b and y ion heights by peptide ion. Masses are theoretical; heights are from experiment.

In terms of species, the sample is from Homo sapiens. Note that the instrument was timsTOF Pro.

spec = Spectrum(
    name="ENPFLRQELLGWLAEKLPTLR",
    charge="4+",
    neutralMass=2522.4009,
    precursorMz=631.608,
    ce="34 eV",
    moz=[389.251, 464.285, 486.303, 520.827, 564.296, 599.388, 620.838, 642.377, 727.482, 755.461, 757.399, 856.525, 927.562, 1040.646, 1127.584, 1197.686, 1283.747],
    I=[0.42, 0.97, 0.94, 0.50, 0.70, 0.71, 1.00, 0.69, 0.61, 0.74, 0.36, 0.62, 0.78, 0.67, 0.70, 0.74, 0.57],
    assignment=["y3", "y8++", "y4", "y9++", "b9++", "y5", "b10++", "y11++", "y6", "y13++", "b6", "y7", "y8", "y9", "b9", "y20++", "y11"]
)

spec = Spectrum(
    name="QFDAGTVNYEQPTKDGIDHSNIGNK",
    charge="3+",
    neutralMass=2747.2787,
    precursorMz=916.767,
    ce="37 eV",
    moz=[462.198, 620.267, 748.379, 769.395, 833.379, 876.397, 932.939, 1015.482, 1144.051, 1159.520, 1179.570, 1237.083, 1451.644],
    I=[0.46, 0.39, 0.61, 0.16, 0.41, 0.88, 0.68, 0.07, 1.00, 0.07, 0.63, 0.53, 0.07],
    assignment=["b4", "b6", "y14++", "y7", "b8", "b16++", "b17++", "y18++", "y21++", "b21++", "y22++", "y23++", "b13"]
)

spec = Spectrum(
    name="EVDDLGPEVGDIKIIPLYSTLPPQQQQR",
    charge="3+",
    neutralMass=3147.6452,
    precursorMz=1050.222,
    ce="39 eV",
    moz=[441.233, 497.775, 572.256, 684.338, 687.353, 740.880, 778.415, 784.406, 855.373, 881.459, 902.491, 984.022, 1078.062, 1126.490, 1134.604, 1183.130, 1289.205, 1345.747, 1359.715],
    I=[0.88, 0.98, 0.85, 0.91, 1.00, 0.98, 0.74, 0.08, 0.22, 0.55, 0.76, 0.42, 0.86, 0.18, 0.72, 0.60, 0.59, 0.69, 0.07],
    assignment=["y7++", "y8++", "b5", "b13++", "y5", "b14++", "y13++", "y6", "b8", "y7", "b17++", "b18++", "b20++", "b11", "b21++", "b22++", "y23++", "y24++", "b25++"]
)